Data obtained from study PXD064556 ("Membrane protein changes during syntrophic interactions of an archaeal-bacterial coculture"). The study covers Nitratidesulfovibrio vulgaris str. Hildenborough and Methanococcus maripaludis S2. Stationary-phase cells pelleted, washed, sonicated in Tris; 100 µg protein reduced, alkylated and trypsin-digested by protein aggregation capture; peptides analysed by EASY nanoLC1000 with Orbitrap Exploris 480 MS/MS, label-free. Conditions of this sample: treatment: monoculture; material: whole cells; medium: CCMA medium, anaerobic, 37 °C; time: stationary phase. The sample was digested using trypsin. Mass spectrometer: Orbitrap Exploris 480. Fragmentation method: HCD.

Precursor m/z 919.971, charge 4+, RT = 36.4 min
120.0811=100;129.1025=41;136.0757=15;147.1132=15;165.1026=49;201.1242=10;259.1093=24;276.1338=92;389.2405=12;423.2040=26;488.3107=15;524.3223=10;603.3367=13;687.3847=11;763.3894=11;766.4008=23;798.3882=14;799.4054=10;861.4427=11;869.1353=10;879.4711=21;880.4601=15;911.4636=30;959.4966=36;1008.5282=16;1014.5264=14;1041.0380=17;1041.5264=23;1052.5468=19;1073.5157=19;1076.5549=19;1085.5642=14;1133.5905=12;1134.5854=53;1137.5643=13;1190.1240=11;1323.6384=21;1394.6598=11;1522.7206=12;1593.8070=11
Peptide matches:
1. FQFVDIHGEPKNIAYPVKAGAAGEEELYDVLEK, 99%
Modified residues: none
Backbone bonds with an ion: 21 of 32
Precursor neutral mass: 3675.855 Da
Order taken from the database: F1-Q2, D5-E9, P10-K11, N12-I13, P16-V17, K18-A19, G20-A21, G23-E24
Fragment assignments: Imm-F 120.0811; y1-H2O 129.1025; Imm-Y 136.0757; y1 147.1132; b2-NH3 259.1093; b2 276.1338; y3 389.2405; b3 423.2040; y4 488.3107; internal PKNIA 524.3223; y5 603.3367; internal PKNIAY 687.3847; b13(2+) 763.3894; y6 766.4008; y16(2+) 861.4427; y7 879.4711; b15(2+) 880.4601; y18(2+) 959.4966; y8 1008.5282; y19(2+) 1041.0380; y29(3+) 1052.5468; b9 1073.5157; y20(2+) 1076.5549; y30(3+) 1085.5642; b21-NH3(2+) 1133.5905; b31(3+) 1134.5854; y9 1137.5643; y22(2+) 1190.1240; y11 1323.6384; y12 1394.6598; y14 1522.7206